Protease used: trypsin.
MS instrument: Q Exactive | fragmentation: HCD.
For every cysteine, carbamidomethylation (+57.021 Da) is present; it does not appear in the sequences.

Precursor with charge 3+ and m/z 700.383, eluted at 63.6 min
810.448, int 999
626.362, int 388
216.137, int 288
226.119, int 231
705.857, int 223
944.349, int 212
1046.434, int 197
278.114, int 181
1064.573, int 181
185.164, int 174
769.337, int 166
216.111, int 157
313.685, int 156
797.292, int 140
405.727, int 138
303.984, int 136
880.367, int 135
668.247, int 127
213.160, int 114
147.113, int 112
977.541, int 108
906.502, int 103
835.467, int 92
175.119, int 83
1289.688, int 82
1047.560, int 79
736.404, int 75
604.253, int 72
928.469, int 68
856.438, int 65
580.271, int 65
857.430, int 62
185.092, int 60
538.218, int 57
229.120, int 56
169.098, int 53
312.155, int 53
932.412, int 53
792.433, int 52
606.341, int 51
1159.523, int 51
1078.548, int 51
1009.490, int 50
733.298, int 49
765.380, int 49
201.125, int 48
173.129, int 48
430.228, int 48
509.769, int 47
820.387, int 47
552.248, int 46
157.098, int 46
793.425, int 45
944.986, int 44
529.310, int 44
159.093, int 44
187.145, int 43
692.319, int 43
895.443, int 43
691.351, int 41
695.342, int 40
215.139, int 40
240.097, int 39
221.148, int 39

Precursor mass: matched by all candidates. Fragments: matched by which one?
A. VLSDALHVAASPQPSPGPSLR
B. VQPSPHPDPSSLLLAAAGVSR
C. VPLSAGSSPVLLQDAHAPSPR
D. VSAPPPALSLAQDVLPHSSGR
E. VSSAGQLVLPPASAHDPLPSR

The answer is A.

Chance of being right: 99%
Annotation: 810.448 y(8), 626.362 y(6), 226.119 int. PQ, 1064.573 b(11), 185.164 a(2), 313.685 y(6)(2+), 405.727 y(8)(2+), 213.160 b(2), 977.541 b(10), 906.502 b(9), 835.467 b(8), 175.119 y(1), 1289.688 b(13), 736.404 b(7), 185.092 int. SP, 792.433 y(8)-H2O, 201.125 int. LS, 173.129 int. LS-CO, 509.769 y(10)-NH3(2+), 157.098 int. SP-CO, 793.425 y(8)-NH3, 529.310 y(5)